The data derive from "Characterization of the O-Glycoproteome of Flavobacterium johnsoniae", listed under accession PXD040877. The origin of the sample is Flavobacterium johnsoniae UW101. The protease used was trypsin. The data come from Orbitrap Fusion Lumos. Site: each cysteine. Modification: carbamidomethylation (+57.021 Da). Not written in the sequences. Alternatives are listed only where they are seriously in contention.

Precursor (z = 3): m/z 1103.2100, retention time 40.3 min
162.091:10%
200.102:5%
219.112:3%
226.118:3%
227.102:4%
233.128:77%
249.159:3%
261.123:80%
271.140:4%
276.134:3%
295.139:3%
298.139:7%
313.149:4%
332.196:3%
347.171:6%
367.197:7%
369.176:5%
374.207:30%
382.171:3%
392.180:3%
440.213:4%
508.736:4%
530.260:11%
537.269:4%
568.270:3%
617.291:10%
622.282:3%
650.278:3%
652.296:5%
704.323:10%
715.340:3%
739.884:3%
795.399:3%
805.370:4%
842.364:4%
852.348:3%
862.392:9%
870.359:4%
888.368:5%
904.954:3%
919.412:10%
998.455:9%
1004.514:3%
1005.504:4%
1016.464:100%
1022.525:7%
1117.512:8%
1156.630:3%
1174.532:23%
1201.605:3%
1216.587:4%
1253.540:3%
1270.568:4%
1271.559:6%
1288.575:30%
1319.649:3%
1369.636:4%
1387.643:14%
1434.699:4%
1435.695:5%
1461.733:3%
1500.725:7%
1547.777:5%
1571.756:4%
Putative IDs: {"[Delta:H(2)C(2)]-AYLYDNKKPEAAAQFALVNGTPGGTSSYGYK": "85%"}
Explained intensity: 87%
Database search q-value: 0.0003
From protein: RagB/SusD domain protein (Fjoh_1561, A5FJL9)
Explained peaks: {"200.102": "internal AQ", "219.112": "internal FA", "227.102": "internal PE", "233.128": "a2", "261.123": "b2", "271.140": "internal AAQ", "276.134": "internal QF", "298.139": "internal PEA", "313.149": "internal GTPG", "332.196": "internal FAL", "347.171": "internal AQF", "367.197": "y3", "369.176": "internal PEAA", "374.207": "b3", "392.180": "internal LYD", "440.213": "internal YLY", "508.736": "y10^2", "530.260": "y4", "537.269": "b4", "568.270": "internal PEAAAQ", "617.291": "y5", "652.296": "b5", "704.323": "y6", "795.399": "b14^2", "805.370": "y7", "862.392": "y8", "919.412": "y9", "998.455": "y10-H2O", "1004.514": "b8-H2O", "1005.504": "b8-NH3", "1016.464": "y10", "1022.525": "b8", "1117.512": "y11", "1174.532": "y12", "1270.568": "y13-H2O", "1271.559": "y13-NH3", "1288.575": "y13", "1319.649": "b11", "1369.636": "y14-H2O", "1387.643": "y14", "1461.733": "b13", "1500.725": "y15", "1571.756": "y16"}